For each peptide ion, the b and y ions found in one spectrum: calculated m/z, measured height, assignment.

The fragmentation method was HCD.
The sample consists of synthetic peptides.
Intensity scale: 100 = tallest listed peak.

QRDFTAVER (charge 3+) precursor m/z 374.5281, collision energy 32
474.267 ... 100 <y4>
403.230 ... 90 <y3>
175.119 ... 66 <y1>
304.162 ... 58 <y2>
400.194 ... 53 <b3>
547.262 ... 31 <b4>
575.315 ... 14 <y5>
648.310 ... 12 <b5>
285.167 ... 6 <b2>
719.347 ... 6 <b6>
202.119 ... 3 <y3 2+>
200.601 ... 3 <b3 2+>
722.383 ... 1 <y6>
237.637 ... 1 <y4 2+>
497.259 ... 1 <y8 2+>

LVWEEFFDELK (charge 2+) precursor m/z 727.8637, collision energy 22
621.787 ... 100 <y9 2+>
1242.568 ... 60 <y9>
213.160 ... 40 <b2>
927.446 ... 22 <y7>
1056.488 ... 22 <y8>
798.403 ... 16 <y6>
528.282 ... 10 <b4>
504.266 ... 9 <y4>
399.239 ... 9 <b3>
147.113 ... 8 <y1>
651.335 ... 7 <y5>
657.324 ... 6 <b5>
260.197 ... 5 <y2>
671.322 ... 5 <y10 2+>
804.393 ... 5 <b6>
1341.636 ... 4 <y10>

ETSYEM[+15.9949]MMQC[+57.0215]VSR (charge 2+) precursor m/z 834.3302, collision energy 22
780.349 ... 100 <y6>
649.309 ... 78 <y5>
911.390 ... 73 <y7>
262.151 ... 71 <y2>
521.250 ... 64 <y4>
1058.425 ... 54 <y8>
1187.468 ... 52 <y9>
719.285 ... 35 <y11 2+>
675.769 ... 32 <y10 2+>
175.119 ... 30 <y1>
594.237 ... 23 <y9 2+>
1437.563 ... 23 <y11>
361.219 ... 21 <y3>

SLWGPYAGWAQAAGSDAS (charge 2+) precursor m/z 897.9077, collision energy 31
444.224 ... 100 <b4>
201.123 ... 81 <b2>
578.242 ... 58 <y7>
177.087 ... 57 <y2>
1018.478 ... 57 <b9>
507.205 ... 56 <y6>
387.203 ... 49 <b3>
1089.515 ... 43 <b10>
775.377 ... 42 <b7>
292.114 ... 34 <y3>
1217.574 ... 34 <b11>
832.399 ... 29 <b8>
704.340 ... 25 <b6>
706.300 ... 24 <y8>
1408.613 ... 23 <y15>
1288.611 ... 22 <b12>
777.337 ... 21 <y9>
436.167 ... 21 <y5>
106.050 ... 21 <y1>

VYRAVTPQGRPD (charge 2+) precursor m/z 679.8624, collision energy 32
564.817 ... 100 <b10 2+>
231.098 ... 61 <y2>
940.485 ... 50 <y9>
613.344 ... 37 <b11 2+>
869.448 ... 34 <y8>
669.331 ... 32 <y6>
690.393 ... 27 <b6>
915.505 ... 26 <b8>
770.379 ... 23 <y7>

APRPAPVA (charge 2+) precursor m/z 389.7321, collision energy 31
493.288 ... 100 <b5>
295.674 ... 9 <b6 2+>
689.409 ... 6 <b7>
422.251 ... 5 <b4>
247.148 ... 4 <b5 2+>
325.198 ... 3 <b3>
286.176 ... 1 <y3>
211.629 ... 1 <b4 2+>
169.097 ... 1 <b2>
707.420 ... 1 <y7>
590.341 ... 1 <b6>
610.367 ... 1 <y6>
189.123 ... 1 <y2>
345.208 ... 1 <b7 2+>
454.266 ... 1 <y5>

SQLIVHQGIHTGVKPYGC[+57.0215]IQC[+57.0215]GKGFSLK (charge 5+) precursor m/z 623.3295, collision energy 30
216.098 ... 100 <b2>
329.182 ... 36 <b3>
147.113 ... 33 <y1>
807.892 ... 26 <y14 2+>
812.416 ... 19 <y22 3+>
667.341 ... 19 <y18 3+>
538.930 ... 14 <y14 3+>
896.466 ... 11 <y8>
891.125 ... 10 <y24 3+>
677.834 ... 10 <y12 2+>
713.028 ... 9 <y19 3+>
769.729 ... 9 <y21 3+>
442.266 ... 8 <b4>
551.319 ... 8 <y5>
649.323 ... 7 <y11 2+>
581.629 ... 6 <y15 3+>
260.197 ... 4 <y2>

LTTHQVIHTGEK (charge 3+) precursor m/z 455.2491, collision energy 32
524.780 ... 100 <y9 2+>
434.225 ... 65 <y4>
571.283 ... 64 <y5>
911.495 ... 49 <y8>
625.828 ... 48 <y11 2+>
575.304 ... 47 <y10 2+>
783.436 ... 44 <y7>
684.367 ... 37 <y6>
680.373 ... 30 <b6>
147.113 ... 27 <y1>
333.177 ... 25 <y3>
215.139 ... 21 <b2>
286.145 ... 21 <y5 2+>
581.304 ... 16 <b5>
516.285 ... 14 <b9 2+>
167.092 ... 9 <y3 2+>
793.457 ... 8 <b7>
609.317 ... 8 <b11 2+>
1048.553 ... 8 <y9>
276.155 ... 7 <y2>
456.251 ... 5 <y8 2+>
465.761 ... 4 <b8 2+>
453.246 ... 4 <b4>
544.796 ... 4 <b10 2+>
342.687 ... 2 <y6 2+>
291.156 ... 2 <b5 2+>
392.222 ... 1 <y7 2+>

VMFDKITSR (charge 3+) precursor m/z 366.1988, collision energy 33
476.283 ... 100 <y4>
363.199 ... 84 <y3>
719.405 ... 67 <y6>
604.378 ... 61 <y5>
175.119 ... 58 <y1>
866.473 ... 19 <y7>
433.740 ... 19 <y7 2+>
302.692 ... 14 <y5 2+>
262.151 ... 13 <y2>
360.206 ... 12 <y6 2+>
499.260 ... 8 <y8 2+>
231.116 ... 3 <b2>

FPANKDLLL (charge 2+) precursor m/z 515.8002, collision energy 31
442.266 ... 100 <y8 2+>
786.414 ... 57 <b7>
132.102 ... 41 <y1>
245.186 ... 24 <y2>
245.128 ... 22 <b2>
883.525 ... 22 <y8>
393.711 ... 18 <b7 2+>
899.499 ... 17 <b8>
715.435 ... 16 <y6>
673.330 ... 15 <b6>
601.392 ... 8 <y5>
450.253 ... 7 <b8 2+>
558.303 ... 6 <b5>
430.208 ... 5 <b4>
316.166 ... 4 <b3>
337.169 ... 3 <b6 2+>